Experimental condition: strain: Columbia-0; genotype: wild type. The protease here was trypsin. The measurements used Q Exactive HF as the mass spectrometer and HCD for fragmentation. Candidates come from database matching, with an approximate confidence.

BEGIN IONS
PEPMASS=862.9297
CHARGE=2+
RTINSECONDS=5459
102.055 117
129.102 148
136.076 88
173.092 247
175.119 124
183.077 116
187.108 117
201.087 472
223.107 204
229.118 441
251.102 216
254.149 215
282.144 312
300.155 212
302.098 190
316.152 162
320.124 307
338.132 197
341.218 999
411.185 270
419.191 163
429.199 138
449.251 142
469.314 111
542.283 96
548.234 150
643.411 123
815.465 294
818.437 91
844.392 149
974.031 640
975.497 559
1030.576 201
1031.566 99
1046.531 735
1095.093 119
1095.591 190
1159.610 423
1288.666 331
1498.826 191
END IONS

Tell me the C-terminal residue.
Arginine, R.

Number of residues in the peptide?
15 residues.

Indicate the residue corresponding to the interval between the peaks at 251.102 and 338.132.
Peak-to-peak difference 87.030; matches serine (S), residue mass 87.032.

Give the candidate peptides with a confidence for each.
SYSVELAC(+57.02)GDLEIIR
Conf.: good
Other candidates: SYSVELAC(+57.02)GDLEILR (speculative)
I/L variants: identical fragment masses.

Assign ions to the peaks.
immonium E	102.06
immonium Y	136.08
y1	175.12
a2	223.11
b2	251.10
internal SVE	316.15
b3-H2O	320.12
b3	338.13
b4-H2O	419.19
b5-H2O	548.23
y5	643.41
y7	815.47
y8	975.50
y9	1046.53
y10	1159.61
y11	1288.67

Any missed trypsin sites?
Count: 0.

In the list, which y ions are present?
y1, y5, y7, y8, y9, y10 and y11.